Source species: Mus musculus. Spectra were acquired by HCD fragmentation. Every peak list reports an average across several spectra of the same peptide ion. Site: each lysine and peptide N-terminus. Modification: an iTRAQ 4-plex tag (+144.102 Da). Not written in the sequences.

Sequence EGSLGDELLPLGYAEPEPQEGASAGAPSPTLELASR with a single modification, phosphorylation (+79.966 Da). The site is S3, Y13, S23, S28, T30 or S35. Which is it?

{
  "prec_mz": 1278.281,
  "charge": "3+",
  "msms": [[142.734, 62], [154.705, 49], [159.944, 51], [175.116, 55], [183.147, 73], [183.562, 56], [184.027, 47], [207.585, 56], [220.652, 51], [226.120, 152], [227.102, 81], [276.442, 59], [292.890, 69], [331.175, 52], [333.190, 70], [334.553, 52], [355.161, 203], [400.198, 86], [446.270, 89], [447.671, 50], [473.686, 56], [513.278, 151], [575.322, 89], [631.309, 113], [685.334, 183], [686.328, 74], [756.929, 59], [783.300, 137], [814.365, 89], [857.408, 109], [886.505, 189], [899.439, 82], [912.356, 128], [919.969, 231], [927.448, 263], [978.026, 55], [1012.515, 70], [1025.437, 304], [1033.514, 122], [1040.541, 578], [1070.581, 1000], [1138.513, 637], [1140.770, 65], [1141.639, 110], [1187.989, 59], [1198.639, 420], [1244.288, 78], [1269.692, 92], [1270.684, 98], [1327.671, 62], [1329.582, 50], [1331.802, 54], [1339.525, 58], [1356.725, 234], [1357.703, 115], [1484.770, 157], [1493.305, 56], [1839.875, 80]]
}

Assigned site S3: EGS(+79.97)LGDELLPLGYAEPEPQEGASAGAPSPTLELASR. The signal assigned to b6 at 783.300, b8 at 1025.437 and b9 at 1138.513 is compatible with S3 and not with Y13. The ion evidence from b8 at 1025.437, b9 at 1138.513 and y14 at 1356.725 matches a modified S3 and not a modification on S23. y10 at 1070.581, b9 at 1138.513 and y12 at 1198.639 will fit S3 but will not fit S28.

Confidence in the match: 0.99
Annotated peaks: 175.116 = y1, 333.190 = y3, 446.270 = y4, 575.322 = y5, 886.505 = y8, 1070.581 = y10, 1141.639 = y11, 1198.639 = y12, 1269.692 = y13, 1356.725 = y14, 1484.770 = y16, 919.969 = y19++, 331.175 = b2, 783.300 = b6, 912.356 = b7, 1025.437 = b8, 1138.513 = b9, 400.198 = b3-H3PO4, 513.278 = b4-H3PO4, 685.334 = b6-H3PO4, 814.365 = b7-H3PO4, 927.448 = b8-H3PO4, 1040.541 = b9-H3PO4, 226.120 = int. PQ, 227.102 = int. EP, 355.161 = int. EPQ, 631.309 = int. PLGYAE, 686.328 = b6-H3PO4 iso1, 1270.684 = y13 iso1